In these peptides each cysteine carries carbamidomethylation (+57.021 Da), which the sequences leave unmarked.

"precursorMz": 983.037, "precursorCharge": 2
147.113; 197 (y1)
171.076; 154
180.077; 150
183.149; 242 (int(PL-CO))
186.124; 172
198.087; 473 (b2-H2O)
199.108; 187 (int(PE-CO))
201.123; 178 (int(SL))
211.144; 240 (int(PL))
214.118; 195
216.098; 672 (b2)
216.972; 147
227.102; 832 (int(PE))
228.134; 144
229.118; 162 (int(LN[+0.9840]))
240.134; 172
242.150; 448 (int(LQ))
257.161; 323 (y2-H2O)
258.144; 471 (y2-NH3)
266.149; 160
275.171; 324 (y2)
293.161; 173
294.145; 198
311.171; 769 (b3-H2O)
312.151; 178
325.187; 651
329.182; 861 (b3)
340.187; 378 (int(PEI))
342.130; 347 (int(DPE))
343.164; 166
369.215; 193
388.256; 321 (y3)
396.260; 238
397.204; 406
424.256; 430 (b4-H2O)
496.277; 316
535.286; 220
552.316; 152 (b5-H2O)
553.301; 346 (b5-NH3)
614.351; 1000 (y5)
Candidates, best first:
1. QSLLQPLN[+0.9840]VEIDPEIQK (low)
2. QSLLQPLNVEIDPEIQK via the M+1 peak (very low)
The extra dalton could be deamidation or an isotope peak.
From protein: Keratin, type II cytoskeletal 1 (KRT1, P04264)
Location: 159-175
Protein's organism: Homo sapiens

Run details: This one is from Homo sapiens. Fragmentation was carried out by HCD.